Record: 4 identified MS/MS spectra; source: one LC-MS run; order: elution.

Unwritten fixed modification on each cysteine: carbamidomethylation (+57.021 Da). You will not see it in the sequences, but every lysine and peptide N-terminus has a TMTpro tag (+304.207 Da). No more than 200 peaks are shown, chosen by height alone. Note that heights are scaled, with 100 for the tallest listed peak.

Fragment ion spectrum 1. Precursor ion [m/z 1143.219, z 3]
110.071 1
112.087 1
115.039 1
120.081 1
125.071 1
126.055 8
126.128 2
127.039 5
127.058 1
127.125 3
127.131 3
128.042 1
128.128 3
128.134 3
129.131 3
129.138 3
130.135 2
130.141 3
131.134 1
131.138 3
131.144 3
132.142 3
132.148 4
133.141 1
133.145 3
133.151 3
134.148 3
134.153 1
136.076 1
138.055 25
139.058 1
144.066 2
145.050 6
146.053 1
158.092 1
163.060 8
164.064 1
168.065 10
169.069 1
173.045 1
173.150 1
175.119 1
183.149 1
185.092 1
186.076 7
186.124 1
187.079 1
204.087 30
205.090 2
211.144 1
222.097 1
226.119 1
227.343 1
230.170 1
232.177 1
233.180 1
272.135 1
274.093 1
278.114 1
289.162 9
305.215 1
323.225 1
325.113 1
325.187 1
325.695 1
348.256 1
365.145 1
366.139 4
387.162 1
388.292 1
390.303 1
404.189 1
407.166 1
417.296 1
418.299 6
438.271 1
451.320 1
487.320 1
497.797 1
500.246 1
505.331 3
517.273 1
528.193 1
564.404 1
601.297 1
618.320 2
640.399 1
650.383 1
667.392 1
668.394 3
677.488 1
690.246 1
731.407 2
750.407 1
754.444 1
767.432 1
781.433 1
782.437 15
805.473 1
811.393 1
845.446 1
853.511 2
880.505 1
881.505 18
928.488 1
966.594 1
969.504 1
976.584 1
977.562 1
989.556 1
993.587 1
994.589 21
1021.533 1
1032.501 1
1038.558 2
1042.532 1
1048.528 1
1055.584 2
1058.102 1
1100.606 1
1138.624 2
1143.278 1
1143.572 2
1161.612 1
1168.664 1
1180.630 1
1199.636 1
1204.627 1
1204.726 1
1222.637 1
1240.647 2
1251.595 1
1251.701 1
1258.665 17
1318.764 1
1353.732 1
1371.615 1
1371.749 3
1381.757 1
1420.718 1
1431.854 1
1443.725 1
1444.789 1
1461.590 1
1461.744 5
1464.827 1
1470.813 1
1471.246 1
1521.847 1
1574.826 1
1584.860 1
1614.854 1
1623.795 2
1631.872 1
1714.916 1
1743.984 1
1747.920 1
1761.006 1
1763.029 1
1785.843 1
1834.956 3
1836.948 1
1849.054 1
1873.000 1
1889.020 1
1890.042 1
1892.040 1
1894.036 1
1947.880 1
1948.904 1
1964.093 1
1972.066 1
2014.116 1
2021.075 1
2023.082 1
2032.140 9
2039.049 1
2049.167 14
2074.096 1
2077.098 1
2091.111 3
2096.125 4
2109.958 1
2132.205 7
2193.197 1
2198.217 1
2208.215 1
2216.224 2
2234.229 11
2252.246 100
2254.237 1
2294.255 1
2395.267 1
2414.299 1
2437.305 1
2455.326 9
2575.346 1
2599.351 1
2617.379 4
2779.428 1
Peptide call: LSYNVIPLN[Glycan:HexNAc2Hex6]LTLDNR [good]
Chemical formula: C138[13C]7H240N24[15N]2O67
Matched intensity: 71%
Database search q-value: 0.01
Taxon: Rattus norvegicus
Assigned peaks:
mz,ion
175.12,y1+
289.16,y2+
404.19,y3+
618.32,y5+
731.41,y6+
1055.58,y9+
418.30,b1+
505.33,b2+
668.39,b3+
782.44,b4+
881.51,b5+
994.59,b6+
1204.73,b8+
1431.85,b10+
1038.56,y9-NH3+
390.30,a1+
754.44,a4+
853.51,a5+
966.59,a6+
138.06,oxonium HexNAc fragment
144.07,oxonium HexNAc fragment
168.07,oxonium HexNAc-2H2O
186.08,oxonium HexNAc-H2O
204.09,oxonium HexNAc
366.14,oxonium HexHexNAc
2049.17,Y0+
2252.25,Y1+
2455.33,Y2+
2617.38,Y3+
183.15,int(IP-CO)
211.14,int(IP)
278.11,int(YN)
325.19,int(PLN)
365.15,int(SYN)
438.27,int(IPLN)
112.09,imm(R-NH3)
305.22,tag ion
126.13,reporter ion
127.13,reporter ion
127.13,reporter ion
128.13,reporter ion
128.13,reporter ion
129.13,reporter ion
129.14,reporter ion
130.14,reporter ion
130.14,reporter ion
131.13,reporter ion
131.14,reporter ion
131.14,reporter ion
132.14,reporter ion
132.15,reporter ion
133.14,reporter ion
133.15,reporter ion
133.15,reporter ion
134.15,reporter ion
134.15,reporter ion
139.06,oxonium HexNAc fragment 13C
169.07,oxonium HexNAc-2H2O 13C
187.08,oxonium HexNAc-H2O 13C
205.09,oxonium HexNAc 13C

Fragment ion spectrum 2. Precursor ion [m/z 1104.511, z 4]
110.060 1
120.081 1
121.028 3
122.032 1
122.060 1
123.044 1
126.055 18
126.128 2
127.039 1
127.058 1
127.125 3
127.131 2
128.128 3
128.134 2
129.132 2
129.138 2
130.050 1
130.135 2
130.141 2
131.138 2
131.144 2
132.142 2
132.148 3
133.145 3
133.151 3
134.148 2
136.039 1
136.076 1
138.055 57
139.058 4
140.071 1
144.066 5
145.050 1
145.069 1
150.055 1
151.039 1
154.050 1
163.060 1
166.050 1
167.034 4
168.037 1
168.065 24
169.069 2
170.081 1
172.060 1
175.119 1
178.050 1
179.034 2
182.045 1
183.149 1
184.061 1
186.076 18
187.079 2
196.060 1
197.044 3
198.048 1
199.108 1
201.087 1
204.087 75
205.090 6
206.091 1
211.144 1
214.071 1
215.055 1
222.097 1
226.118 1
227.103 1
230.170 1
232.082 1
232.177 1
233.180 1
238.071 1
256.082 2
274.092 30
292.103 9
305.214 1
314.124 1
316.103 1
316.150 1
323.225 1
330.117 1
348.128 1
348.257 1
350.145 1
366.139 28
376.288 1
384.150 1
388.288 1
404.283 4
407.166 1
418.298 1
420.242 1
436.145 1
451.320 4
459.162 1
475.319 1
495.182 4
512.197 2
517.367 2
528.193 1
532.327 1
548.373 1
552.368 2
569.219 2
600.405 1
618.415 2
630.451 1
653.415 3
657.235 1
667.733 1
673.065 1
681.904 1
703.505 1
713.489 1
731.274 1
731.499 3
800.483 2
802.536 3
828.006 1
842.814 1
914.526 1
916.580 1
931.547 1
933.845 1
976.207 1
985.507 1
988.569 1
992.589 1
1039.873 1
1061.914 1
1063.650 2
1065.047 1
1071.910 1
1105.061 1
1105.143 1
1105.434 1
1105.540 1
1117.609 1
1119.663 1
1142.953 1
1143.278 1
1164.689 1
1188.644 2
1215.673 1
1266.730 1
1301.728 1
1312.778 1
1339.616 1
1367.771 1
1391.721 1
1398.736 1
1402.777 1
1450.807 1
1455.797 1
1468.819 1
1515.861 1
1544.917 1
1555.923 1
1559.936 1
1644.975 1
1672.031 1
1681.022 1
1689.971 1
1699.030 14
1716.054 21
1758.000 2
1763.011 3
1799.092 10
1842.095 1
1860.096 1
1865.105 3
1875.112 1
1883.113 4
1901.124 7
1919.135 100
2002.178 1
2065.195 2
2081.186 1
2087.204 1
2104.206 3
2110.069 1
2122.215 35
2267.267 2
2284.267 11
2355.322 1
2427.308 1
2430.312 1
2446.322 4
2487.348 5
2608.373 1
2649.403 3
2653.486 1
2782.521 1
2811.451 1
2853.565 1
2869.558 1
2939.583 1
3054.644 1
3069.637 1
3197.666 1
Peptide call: VLTLANFTTK plus an N-glycan near 2699 Da; its composition is open [good]
Assigned peaks:
mz,ion
451.32,y1+
552.37,y2+
653.42,y3+
800.48,y4+
404.28,b1+
517.37,b2+
618.42,b3+
731.50,b4+
802.54,b5+
1063.65,b7+
703.51,a4+
138.06,oxonium HexNAc fragment
144.07,oxonium HexNAc fragment
168.07,oxonium HexNAc-2H2O
186.08,oxonium HexNAc-H2O
204.09,oxonium HexNAc
274.09,oxonium NeuAc-H2O
292.10,oxonium NeuAc
366.14,oxonium HexHexNAc
528.19,oxonium Hex2HexNAc
657.24,oxonium HexHexNAcNeuAc
1716.05,Y0+
1919.14,Y1+
2122.22,Y2+
2284.27,Y3+
2446.32,Y4+
305.21,tag ion
126.13,reporter ion
127.13,reporter ion
127.13,reporter ion
128.13,reporter ion
128.13,reporter ion
129.13,reporter ion
129.14,reporter ion
130.14,reporter ion
130.14,reporter ion
131.14,reporter ion
131.14,reporter ion
132.14,reporter ion
132.15,reporter ion
133.15,reporter ion
133.15,reporter ion
134.15,reporter ion
139.06,oxonium HexNAc fragment 13C
145.07,oxonium HexNAc fragment 13C
169.07,oxonium HexNAc-2H2O 13C
187.08,oxonium HexNAc-H2O 13C
205.09,oxonium HexNAc 13C

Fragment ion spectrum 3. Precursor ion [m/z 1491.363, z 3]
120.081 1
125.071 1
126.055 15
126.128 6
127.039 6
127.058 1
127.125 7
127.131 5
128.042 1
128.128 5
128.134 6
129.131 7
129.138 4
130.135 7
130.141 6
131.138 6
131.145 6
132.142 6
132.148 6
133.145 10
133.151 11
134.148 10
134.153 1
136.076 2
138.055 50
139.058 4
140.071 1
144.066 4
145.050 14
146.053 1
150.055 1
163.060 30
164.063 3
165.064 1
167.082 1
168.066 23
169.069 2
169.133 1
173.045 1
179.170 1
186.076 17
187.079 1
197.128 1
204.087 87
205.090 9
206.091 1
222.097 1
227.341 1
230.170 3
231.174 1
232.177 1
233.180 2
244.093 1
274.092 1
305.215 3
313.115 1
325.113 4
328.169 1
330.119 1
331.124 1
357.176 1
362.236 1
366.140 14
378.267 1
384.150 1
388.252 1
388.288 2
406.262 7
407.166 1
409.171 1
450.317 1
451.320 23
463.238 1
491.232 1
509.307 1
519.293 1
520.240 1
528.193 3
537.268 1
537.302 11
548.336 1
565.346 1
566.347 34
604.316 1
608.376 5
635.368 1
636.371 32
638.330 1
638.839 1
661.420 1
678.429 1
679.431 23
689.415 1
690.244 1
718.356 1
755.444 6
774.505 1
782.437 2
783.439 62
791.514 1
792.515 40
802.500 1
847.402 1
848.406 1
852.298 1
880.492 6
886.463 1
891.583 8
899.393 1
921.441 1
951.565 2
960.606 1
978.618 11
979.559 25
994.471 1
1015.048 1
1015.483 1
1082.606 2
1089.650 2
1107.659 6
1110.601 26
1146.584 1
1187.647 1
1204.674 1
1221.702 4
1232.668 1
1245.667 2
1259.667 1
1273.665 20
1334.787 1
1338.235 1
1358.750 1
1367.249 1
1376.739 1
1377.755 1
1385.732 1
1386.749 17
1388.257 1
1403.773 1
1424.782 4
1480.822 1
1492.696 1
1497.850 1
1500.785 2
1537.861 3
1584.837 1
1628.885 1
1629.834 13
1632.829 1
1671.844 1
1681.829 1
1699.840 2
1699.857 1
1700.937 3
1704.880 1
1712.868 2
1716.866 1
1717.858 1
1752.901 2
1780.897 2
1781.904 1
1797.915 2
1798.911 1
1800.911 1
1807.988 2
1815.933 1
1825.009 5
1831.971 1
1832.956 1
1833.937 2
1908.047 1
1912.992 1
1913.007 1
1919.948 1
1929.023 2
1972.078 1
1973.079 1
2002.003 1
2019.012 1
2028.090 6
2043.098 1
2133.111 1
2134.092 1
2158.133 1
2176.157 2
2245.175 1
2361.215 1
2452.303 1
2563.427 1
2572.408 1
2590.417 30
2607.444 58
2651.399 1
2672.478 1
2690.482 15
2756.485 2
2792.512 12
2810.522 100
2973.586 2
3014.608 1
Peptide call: TMVFPVMYLN[Glycan:HexNAc2Hex9]ESVLIDK [good]
Chemical formula: C178[13C]14H313N23[15N]4O87S2
Matched intensity: 80%
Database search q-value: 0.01
Taxon: Rattus norvegicus
Assigned peaks:
mz,ion
451.32,y1+
566.35,y2+
679.43,y3+
792.52,y4+
891.58,y5+
978.62,y6+
1107.66,y7+
1221.70,y8+
1497.85,y10+
1825.01,y13+
1972.08,y14+
406.26,b1+
537.30,b2+
636.37,b3+
783.44,b4+
880.49,b5+
979.56,b6+
1110.60,b7+
1273.67,b8+
1386.75,b9+
1500.79,b10+
1629.83,b11+
1716.87,b12+
1815.93,b13+
1929.02,b14+
548.34,y2-H2O+
661.42,y3-H2O+
774.51,y4-H2O+
1089.65,y7-H2O+
1807.99,y13-NH3+
519.29,b2-H2O+
1699.84,b12-NH3+
1797.92,b13-H2O+
608.38,a3+
755.44,a4+
951.57,a6+
1082.61,a7+
1245.67,a8+
1358.75,a9+
138.06,oxonium HexNAc fragment
144.07,oxonium HexNAc fragment
168.07,oxonium HexNAc-2H2O
186.08,oxonium HexNAc-H2O
204.09,oxonium HexNAc
366.14,oxonium HexHexNAc
528.19,oxonium Hex2HexNAc
2607.44,Y0+
2810.52,Y1+
169.13,int(PV-CO)
197.13,int(PV)
244.09,int(NE)
313.12,int(NES-H2O)
328.17,int(PVM)
331.12,int(NES)
357.18,int(LNE)
491.23,int(PVMY)
520.24,int(YLNE)
604.32,int(PVMYL)
718.36,int(PVMYLN)
136.08,imm(Y)
305.22,tag ion
126.13,reporter ion
127.13,reporter ion
127.13,reporter ion
128.13,reporter ion
128.13,reporter ion
129.13,reporter ion
129.14,reporter ion
130.14,reporter ion
130.14,reporter ion
131.14,reporter ion
131.15,reporter ion
132.14,reporter ion
132.15,reporter ion
133.15,reporter ion
133.15,reporter ion
134.15,reporter ion
134.15,reporter ion
139.06,oxonium HexNAc fragment 13C
169.07,oxonium HexNAc-2H2O 13C
187.08,oxonium HexNAc-H2O 13C
205.09,oxonium HexNAc 13C
206.09,oxonium HexNAc 13C2
1717.86,b12+ 13C
1798.91,b13-H2O+ 13C
1973.08,y14+ 13C

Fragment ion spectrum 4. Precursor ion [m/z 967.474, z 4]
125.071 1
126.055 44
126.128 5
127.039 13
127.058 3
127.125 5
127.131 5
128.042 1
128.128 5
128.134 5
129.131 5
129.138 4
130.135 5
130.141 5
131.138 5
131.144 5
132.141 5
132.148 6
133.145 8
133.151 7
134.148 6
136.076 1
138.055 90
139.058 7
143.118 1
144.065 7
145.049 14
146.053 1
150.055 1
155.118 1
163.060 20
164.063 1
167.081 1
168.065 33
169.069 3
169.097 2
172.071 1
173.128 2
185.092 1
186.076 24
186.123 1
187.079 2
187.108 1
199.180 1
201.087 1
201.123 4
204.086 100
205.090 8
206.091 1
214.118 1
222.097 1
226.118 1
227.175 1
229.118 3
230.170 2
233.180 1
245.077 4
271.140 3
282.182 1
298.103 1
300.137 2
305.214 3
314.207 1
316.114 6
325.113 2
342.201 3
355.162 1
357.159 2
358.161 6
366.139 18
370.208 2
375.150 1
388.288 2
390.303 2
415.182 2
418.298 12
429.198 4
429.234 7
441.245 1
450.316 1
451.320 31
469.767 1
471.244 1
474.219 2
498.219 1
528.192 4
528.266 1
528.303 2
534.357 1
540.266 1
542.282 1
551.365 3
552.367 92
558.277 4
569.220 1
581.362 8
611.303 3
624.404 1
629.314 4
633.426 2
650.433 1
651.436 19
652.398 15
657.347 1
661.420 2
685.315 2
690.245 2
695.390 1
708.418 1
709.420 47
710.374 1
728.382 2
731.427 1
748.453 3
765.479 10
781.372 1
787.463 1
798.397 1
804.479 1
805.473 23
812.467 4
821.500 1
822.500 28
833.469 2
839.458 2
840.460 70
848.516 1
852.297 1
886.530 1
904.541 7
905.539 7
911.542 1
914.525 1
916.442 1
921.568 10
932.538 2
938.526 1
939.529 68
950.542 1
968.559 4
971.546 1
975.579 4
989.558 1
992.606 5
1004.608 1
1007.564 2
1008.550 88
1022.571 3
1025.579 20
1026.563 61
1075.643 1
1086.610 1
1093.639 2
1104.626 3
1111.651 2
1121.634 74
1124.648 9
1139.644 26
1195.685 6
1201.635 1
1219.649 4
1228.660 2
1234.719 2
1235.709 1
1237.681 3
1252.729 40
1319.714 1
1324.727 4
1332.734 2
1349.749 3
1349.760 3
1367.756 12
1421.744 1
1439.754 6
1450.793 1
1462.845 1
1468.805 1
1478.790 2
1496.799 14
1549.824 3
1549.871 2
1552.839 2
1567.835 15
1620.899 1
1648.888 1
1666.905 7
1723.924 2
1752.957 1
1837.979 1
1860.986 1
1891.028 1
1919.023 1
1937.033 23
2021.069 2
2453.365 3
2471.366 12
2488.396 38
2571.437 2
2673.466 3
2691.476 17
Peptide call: IYAGMVSLLDEAVGN[Glycan:HexNAc2Hex6]VTK [good]
Chemical formula: C151[13C]14H274N24[15N]4O73S
Matched intensity: 79%
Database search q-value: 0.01
Taxon: Rattus norvegicus
Assigned peaks:
mz,ion
451.32,y1+
552.37,y2+
651.44,y3+
765.48,y4+
822.50,y5+
921.57,y6+
992.61,y7+
1349.76,y10+
1549.87,y12+
418.30,b1+
581.36,b2+
652.40,b3+
709.42,b4+
840.46,b5+
939.53,b6+
1026.56,b7+
1139.64,b8+
1252.73,b9+
1367.76,b10+
1496.80,b11+
1567.84,b12+
1666.91,b13+
1723.92,b14+
1937.03,b16+
534.36,y2-H2O+
633.43,y3-H2O+
748.45,y4-NH3+
805.47,y5-NH3+
904.54,y6-NH3+
975.58,y7-NH3+
1104.63,y8-NH3+
1219.65,y9-NH3+
1332.73,y10-NH3+
1008.55,b7-H2O+
1234.72,b9-H2O+
1349.75,b10-H2O+
1478.79,b11-H2O+
1549.82,b12-H2O+
2021.07,b17-NH3+
390.30,a1+
812.47,a5+
1111.65,a8+
1468.81,a11+
138.06,oxonium HexNAc fragment
144.07,oxonium HexNAc fragment
168.07,oxonium HexNAc-2H2O
186.08,oxonium HexNAc-H2O
204.09,oxonium HexNAc
366.14,oxonium HexHexNAc
528.19,oxonium Hex2HexNAc
2488.40,Y0+
2691.48,Y1+
169.10,int(VS-H2O)
172.07,int(GN)
173.13,int(SL-CO)
186.12,int(NV-CO)
187.11,int(VS)
199.18,int(LL-CO)
201.09,int(EA)
201.12,int(SL)
214.12,int(NV)
227.18,int(LL)
229.12,int(LD)
245.08,int(DE)
271.14,int(VGN)
298.10,int(DEA-H2O)
314.21,int(SLL)
316.11,int(DEA)
342.20,int(LLD)
358.16,int(LDE)
370.21,int(VGNV)
415.18,int(DEAV)
429.20,int(LDEA)
429.23,int(SLLD)
471.24,int(LLDE)
305.21,tag ion
126.13,reporter ion
127.13,reporter ion
127.13,reporter ion
128.13,reporter ion
128.13,reporter ion
129.13,reporter ion
129.14,reporter ion
130.14,reporter ion
130.14,reporter ion
131.14,reporter ion
131.14,reporter ion
132.14,reporter ion
132.15,reporter ion
133.15,reporter ion
133.15,reporter ion
134.15,reporter ion
139.06,oxonium HexNAc fragment 13C
169.07,oxonium HexNAc-2H2O 13C
187.08,oxonium HexNAc-H2O 13C
205.09,oxonium HexNAc 13C
206.09,oxonium HexNAc 13C2
905.54,y6-NH3+ 13C

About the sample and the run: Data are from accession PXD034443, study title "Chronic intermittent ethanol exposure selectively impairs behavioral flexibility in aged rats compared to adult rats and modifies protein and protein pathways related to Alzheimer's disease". Sample origin: Rattus norvegicus. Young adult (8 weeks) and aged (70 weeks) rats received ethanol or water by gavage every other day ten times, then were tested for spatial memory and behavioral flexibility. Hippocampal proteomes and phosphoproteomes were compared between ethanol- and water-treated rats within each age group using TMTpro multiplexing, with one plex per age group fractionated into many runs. Conditions of this sample: material: hippocampus; time: young adult (8 weeks old at start); tmt mix: ethanol gavage and water gavage rats; fraction: 12. Proteins were proteolysed with trypsin. What were the spectra measured on? Q Exactive HF.